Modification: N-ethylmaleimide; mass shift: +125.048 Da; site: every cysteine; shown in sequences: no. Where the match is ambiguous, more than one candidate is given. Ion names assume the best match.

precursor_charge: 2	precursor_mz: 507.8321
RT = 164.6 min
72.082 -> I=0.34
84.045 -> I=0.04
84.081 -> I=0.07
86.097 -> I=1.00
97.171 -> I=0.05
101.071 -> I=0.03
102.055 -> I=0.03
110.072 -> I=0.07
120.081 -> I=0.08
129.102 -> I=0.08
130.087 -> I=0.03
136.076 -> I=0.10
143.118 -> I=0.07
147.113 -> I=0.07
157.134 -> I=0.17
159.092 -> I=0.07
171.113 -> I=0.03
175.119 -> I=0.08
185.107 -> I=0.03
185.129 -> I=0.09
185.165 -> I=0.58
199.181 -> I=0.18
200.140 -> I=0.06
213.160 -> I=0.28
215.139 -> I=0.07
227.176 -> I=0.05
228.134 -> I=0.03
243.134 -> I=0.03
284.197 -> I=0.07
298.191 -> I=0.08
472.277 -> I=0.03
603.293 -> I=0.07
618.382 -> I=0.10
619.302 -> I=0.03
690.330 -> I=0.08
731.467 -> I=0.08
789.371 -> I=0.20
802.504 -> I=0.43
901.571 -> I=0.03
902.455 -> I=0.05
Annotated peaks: 147.113: y1, 618.382: y6, 731.467: y7, 802.504: y8, 901.571: y9, 213.160: b2, 284.197: b3, 129.102: y1-H2O, 130.087: y1-NH3, 200.140: y2-H2O, 185.165: a2, 143.118: internal-VA-CO, 157.134: internal-AL-CO, 171.113: internal-VA, 185.129: internal-AL, 199.181: internal-LL-CO, 227.176: internal-LL, 72.082: V immonium, 84.081: K-NH3 immonium, 86.097: L/I immonium
Top hit: LVALSSLLAK 99%
Mods: none
Elemental formula: C47H87N11O13
Theoretical neutral mass: 1013.6485 Da
Matched intensity: 75%
Backbone bonds with an ion: 5 of 9
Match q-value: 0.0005
Residues whose order the peaks leave open: S5-A9

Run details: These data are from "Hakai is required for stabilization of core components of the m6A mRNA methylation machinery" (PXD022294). Sample: Drosophila melanogaster. The sample: strain: S2R+; material: cells; genotype: control knockdown (lacZ dsRNA). The digest was prepared with trypsin. Measured on Q Exactive Plus (HCD).